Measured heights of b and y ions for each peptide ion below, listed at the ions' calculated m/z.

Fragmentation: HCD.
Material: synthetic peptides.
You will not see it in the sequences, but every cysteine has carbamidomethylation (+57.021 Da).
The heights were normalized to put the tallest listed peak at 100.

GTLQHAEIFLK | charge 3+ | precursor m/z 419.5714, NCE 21
147.113 ... 4 "y1" / 159.076 ... 16 "b2" / 260.197 ... 2 "y2" / 407.265 ... 4 "y3" / 429.248 ... 19 "y7²⁺" / 493.277 ... 15 "y8²⁺" / 520.349 ... 4 "y4" / 549.819 ... 100 "y9²⁺" /
600.343 ... 1 "y10²⁺" / 649.392 ... 3 "y5" / 720.429 ... 5 "y6" / 857.488 ... 8 "y7"

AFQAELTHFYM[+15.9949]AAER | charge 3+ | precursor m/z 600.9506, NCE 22
219.113 ... 20 "b2" / 347.171 ... 11 "b3" / 375.199 ... 1 "y3" / 418.208 ... 3 "b4" / 446.236 ... 3 "y4" / 520.735 ... 5 "y8²⁺" / 547.251 ... 2 "b5" / 571.258 ... 10 "y9²⁺" /
593.271 ... 2 "y5" / 627.800 ... 14 "y10²⁺" / 660.335 ... 2 "b6" / 678.308 ... 1 "b11²⁺" / 692.322 ... 26 "y11²⁺" / 727.840 ... 87 "y12²⁺" / 756.334 ... 2 "y6" / 791.870 ... 100 "y13²⁺" /
865.404 ... 3 "y14²⁺" / 903.403 ... 2 "y7" / 1040.462 ... 1 "y8"

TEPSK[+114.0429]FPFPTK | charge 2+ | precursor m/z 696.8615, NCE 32
147.113 ... 6 "y1" / 231.098 ... 16 "b2" / 248.160 ... 4 "y2" / 345.213 ... 30 "y3" / 489.774 ... 1 "y7²⁺" / 492.282 ... 4 "y4" / 533.290 ... 2 "y8²⁺" / 581.816 ... 100 "y9²⁺" /
589.334 ... 28 "y5" / 736.403 ... 16 "y6" / 804.389 ... 1 "b6" / 978.541 ... 7 "y7" / 1065.573 ... 13 "y8" / 1162.625 ... 36 "y9"

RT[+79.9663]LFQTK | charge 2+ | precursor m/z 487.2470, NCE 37
147.113 ... 96 "y1" / 248.160 ... 100 "y2" / 262.147 ... 2 "y4²⁺" / 299.641 ... 2 "b4²⁺" / 338.122 ... 37 "b2" / 376.219 ... 11 "y3" / 451.206 ... 17 "b3" / 523.287 ... 13 "y4" /
598.275 ... 58 "b4" / 636.372 ... 13 "y5" / 726.333 ... 29 "b5" / 827.381 ... 2 "b6"

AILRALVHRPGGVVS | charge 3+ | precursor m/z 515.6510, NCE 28
106.050 ... 11 "y1" / 205.118 ... 7 "y2" / 404.725 ... 2 "y8²⁺" / 515.835 ... 4 "b9²⁺" / 621.383 ... 10 "b12²⁺" / 638.435 ... 1 "b6" / 670.917 ... 100 "b13²⁺" / 680.912 ... 3 "y13²⁺" /
720.452 ... 38 "b14²⁺" / 737.503 ... 2 "b7" / 808.442 ... 1 "y8"

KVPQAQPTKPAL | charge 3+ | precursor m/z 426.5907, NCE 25
132.102 ... 3 "y1" / 227.145 ... 10 "b4²⁺" / 228.171 ... 10 "b2" / 262.663 ... 20 "b5²⁺" / 300.192 ... 10 "y3" / 313.697 ... 30 "y6²⁺" / 325.223 ... 2 "b3" / 326.692 ... 21 "b6²⁺" /
428.287 ... 4 "y4" / 453.282 ... 26 "b4" / 524.319 ... 19 "b5" / 525.801 ... 10 "y10²⁺" / 529.334 ... 4 "y5" / 626.387 ... 100 "y6" / 652.378 ... 6 "b6"

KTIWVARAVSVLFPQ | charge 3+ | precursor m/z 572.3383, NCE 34
147.076 ... 22 "y1" / 230.150 ... 2 "b2" / 244.129 ... 100 "y2" / 391.198 ... 4 "y3" / 463.782 ... 2 "b8²⁺" / 513.316 ... 4 "b9²⁺" / 556.832 ... 14 "b10²⁺" / 606.367 ... 19 "b11²⁺" /
662.909 ... 15 "b12²⁺" / 736.443 ... 4 "b13²⁺" / 855.520 ... 1 "b7" / 926.557 ... 1 "b8" / 1025.625 ... 2 "b9" / 1112.657 ... 3 "b10" / 1211.726 ... 8 "b11" / 1324.810 ... 8 "b12"

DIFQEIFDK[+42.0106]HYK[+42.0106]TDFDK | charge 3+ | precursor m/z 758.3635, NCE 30
147.113 ... 18 "y1" / 229.118 ... 56 "b2" / 262.140 ... 15 "y2" / 376.187 ... 14 "b3" / 409.208 ... 28 "y3" / 504.245 ... 3 "b4" / 524.235 ... 10 "y4" / 548.259 ... 2 "y8²⁺" /
625.283 ... 15 "y5" / 633.312 ... 46 "y9²⁺" / 690.825 ... 27 "y10²⁺" / 764.359 ... 76 "y11²⁺" / 795.388 ... 17 "y6" / 820.901 ... 66 "y12²⁺" / 885.423 ... 100 "y13²⁺" / 949.452 ... 27 "y14²⁺" /
958.452 ... 26 "y7" / 1022.986 ... 68 "y15²⁺" / 1095.510 ... 22 "y8" / 1265.616 ... 9 "y9" / 1380.643 ... 13 "y10" / 1527.711 ... 10 "y11"

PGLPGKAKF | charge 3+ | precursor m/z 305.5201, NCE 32
155.081 ... 100 "b2" / 166.086 ... 27 "y1" / 183.113 ... 5 "y3²⁺" / 247.160 ... 1 "y4²⁺" / 268.166 ... 63 "b3" / 275.671 ... 2 "y5²⁺" / 294.181 ... 29 "y2" / 311.190 ... 2 "b7²⁺" /
324.197 ... 75 "y6²⁺" / 365.218 ... 25 "y3" / 422.240 ... 4 "b5" / 493.313 ... 9 "y4" / 550.335 ... 25 "y5" / 647.388 ... 25 "y6"

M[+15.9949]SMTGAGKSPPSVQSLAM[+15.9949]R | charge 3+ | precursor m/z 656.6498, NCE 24
235.075 ... 24 "b2" / 366.115 ... 19 "b3" / 393.191 ... 7 "y3" / 467.163 ... 10 "b4" / 482.715 ... 2 "b10²⁺" / 506.276 ... 5 "y4" / 551.290 ... 100 "y10²⁺" / 574.757 ... 2 "b12²⁺" /
593.308 ... 21 "y5" / 594.806 ... 7 "y11²⁺" / 624.292 ... 5 "b13²⁺" / 687.364 ... 17 "y13²⁺" / 688.321 ... 5 "b14²⁺" / 721.366 ... 24 "y6" / 722.882 ... 7 "y14²⁺" / 751.393 ... 36 "y15²⁺" /
801.917 ... 50 "y16²⁺" / 820.435 ... 5 "y7" / 867.370 ... 7 "b9" / 867.437 ... 19 "y17²⁺" / 907.467 ... 5 "y8" / 910.953 ... 7 "y18²⁺" / 1004.519 ... 10 "y9" / 1101.572 ... 19 "y10" /
1188.604 ... 5 "y11"